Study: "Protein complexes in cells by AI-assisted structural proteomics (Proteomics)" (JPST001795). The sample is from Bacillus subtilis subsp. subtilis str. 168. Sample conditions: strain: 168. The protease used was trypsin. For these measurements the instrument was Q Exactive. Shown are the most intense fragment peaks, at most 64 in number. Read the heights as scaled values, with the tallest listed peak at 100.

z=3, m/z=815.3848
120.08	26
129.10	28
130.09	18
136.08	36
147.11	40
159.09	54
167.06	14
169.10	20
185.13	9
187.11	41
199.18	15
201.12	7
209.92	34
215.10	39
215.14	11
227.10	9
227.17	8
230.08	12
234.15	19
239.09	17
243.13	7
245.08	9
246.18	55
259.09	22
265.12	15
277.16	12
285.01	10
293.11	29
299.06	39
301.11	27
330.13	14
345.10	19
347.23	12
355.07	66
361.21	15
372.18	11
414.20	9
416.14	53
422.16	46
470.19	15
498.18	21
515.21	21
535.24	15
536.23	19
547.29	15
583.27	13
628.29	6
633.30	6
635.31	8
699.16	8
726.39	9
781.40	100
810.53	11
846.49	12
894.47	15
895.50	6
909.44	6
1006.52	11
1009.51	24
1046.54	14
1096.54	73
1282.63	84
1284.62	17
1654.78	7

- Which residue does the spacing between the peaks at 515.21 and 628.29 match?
  The residue mass of leucine or isoleucine (L/I) is 113.08, which matches the gap of 113.08.

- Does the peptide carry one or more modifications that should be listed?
  No, nothing to report.

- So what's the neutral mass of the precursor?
  Neutral mass: 2443.133 Da; formula: (m/z − 1.00728) × 3.

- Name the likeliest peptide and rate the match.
  VDDNALYEEIWSDLPHWDVK [secure, 99%]

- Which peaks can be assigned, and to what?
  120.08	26 [unknown]
129.10	28 [y1-H2O]
130.09	18 [y1-NH3]
136.08	36 [imm Y]
147.11	40 [y1]
159.09	54 [imm W]
167.06	14 [unknown]
169.10	20 [unknown]
185.13	9 [internal AL]
187.11	41 [a2]
199.18	15 [unknown]
201.12	7 [unknown]
209.92	34 [unknown]
215.10	39 [b2]
215.14	11 [internal EI-CO]
227.10	9 [unknown]
227.17	8 [unknown]
230.08	12 [internal DN]
234.15	19 [unknown]
239.09	17 [unknown]
243.13	7 [internal EI]
245.08	9 [unknown]
246.18	55 [y2]
259.09	22 [internal EE]
265.12	15 [internal YE-CO]
277.16	12 [internal LY]
285.01	10 [unknown]
293.11	29 [internal YE]
299.06	39 [unknown]
301.11	27 [internal DNA]
330.13	14 [b3]
345.10	19 [internal DDN]
347.23	12 [unknown]
355.07	66 [unknown]
361.21	15 [y3]
372.18	11 [internal EEI]
414.20	9 [internal DNAL]
416.14	53 [internal DDNA]
422.16	46 [internal YEE]
470.19	15 [unknown]
498.18	21 [b5-NH3]
515.21	21 [b5]
535.24	15 [internal LYEE]
536.23	19 [internal PHWD]
547.29	15 [y4]
583.27	13 [unknown]
628.29	6 [b6]
633.30	6 [y10-NH3^2+]
635.31	8 [unknown]
699.16	8 [unknown]
726.39	9 [unknown]
781.40	100 [y6]
810.53	11 [unknown]
846.49	12 [unknown]
894.47	15 [y7]
895.50	6 [unknown]
909.44	6 [unknown]
1006.52	11 [unknown]
1009.51	24 [y8]
1046.54	14 [unknown]
1096.54	73 [y9]
1282.63	84 [y10]
1284.62	17 [unknown]
1654.78	7 [unknown]

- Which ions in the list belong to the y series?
  y1, y2, y3, y4, y6, y7, y8, y9 and y10.

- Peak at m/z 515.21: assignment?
  m/z 515.21: b5, the first 5 residues (VDDNA), charge 1+.

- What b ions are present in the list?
  b2, b3, b5 and b6.